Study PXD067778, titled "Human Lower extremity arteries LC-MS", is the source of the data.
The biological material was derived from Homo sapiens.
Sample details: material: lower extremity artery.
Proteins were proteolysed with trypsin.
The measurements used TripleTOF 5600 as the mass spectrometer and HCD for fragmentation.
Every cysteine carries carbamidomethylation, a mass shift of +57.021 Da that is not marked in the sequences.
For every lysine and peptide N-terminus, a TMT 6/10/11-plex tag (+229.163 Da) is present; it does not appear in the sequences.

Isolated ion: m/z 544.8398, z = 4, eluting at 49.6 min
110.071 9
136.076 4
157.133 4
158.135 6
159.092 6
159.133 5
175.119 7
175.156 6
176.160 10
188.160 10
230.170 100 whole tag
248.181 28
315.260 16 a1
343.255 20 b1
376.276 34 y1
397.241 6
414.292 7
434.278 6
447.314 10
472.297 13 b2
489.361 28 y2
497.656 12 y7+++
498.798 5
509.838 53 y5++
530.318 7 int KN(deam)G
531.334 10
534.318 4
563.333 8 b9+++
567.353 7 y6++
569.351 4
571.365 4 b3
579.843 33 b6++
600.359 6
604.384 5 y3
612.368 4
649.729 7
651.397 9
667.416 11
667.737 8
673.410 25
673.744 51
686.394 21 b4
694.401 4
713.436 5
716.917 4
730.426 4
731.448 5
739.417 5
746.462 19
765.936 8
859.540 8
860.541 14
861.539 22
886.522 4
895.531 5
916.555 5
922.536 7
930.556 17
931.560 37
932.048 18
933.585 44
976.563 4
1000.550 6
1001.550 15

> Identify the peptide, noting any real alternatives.
IEVDKN(deam)GKDLK, high

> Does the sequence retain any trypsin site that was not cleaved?
2, on the C-terminal side of K5 and K8.

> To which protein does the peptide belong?
Versican core protein (VCAN, P13611), residues 69 to 79.

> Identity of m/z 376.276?
Peak at m/z 376.276, assigned y1: the last residue (K), charge 1+.